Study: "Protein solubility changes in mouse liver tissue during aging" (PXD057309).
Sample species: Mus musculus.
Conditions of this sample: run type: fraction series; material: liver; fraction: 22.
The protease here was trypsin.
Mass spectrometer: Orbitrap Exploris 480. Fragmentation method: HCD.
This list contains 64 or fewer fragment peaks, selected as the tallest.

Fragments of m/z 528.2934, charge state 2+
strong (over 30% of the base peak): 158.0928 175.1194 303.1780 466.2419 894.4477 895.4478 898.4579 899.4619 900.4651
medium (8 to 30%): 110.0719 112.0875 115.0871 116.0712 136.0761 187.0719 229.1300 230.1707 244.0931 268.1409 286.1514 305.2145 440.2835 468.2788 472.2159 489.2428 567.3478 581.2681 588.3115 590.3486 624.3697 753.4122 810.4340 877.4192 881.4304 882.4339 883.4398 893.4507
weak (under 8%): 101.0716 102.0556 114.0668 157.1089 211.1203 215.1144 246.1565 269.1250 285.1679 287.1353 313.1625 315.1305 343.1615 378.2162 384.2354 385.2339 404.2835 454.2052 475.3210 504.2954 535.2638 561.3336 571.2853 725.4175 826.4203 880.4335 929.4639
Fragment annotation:
y1	175.1194
y2	246.1565
y3	303.1780
y5	489.2428
y6	588.3115
b1	468.2788
b2	567.3478
b3	624.3697
b4	753.4122
b5	810.4340
y1-H2O	157.1089
y1-NH3	158.0928
y2-NH3	229.1300
y3-H2O	285.1679
y3-NH3	286.1514
y5-NH3	472.2159
y6-NH3	571.2853
a1	440.2835
a4	725.4175
internal-GEG	244.0931
internal-GEGA	315.1305
internal-VGEG	343.1615
immonium E	102.0556
immonium R-NH3	112.0875
immonium Y	136.0761
tag ion	305.2145
Assignment: [TMTpro]-YVGEGAR
Probability: 90%
Modifications: a TMTpro tag on the N-terminus | Chemical formula: C40[13C]7H75N11[15N]2O14 | Monoisotopic mass: 1054.5732 Da | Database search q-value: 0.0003 | Protein match: 26S proteasome regulatory subunit 7 (Psmc2, P46471) | Residues whose order the peaks leave open: none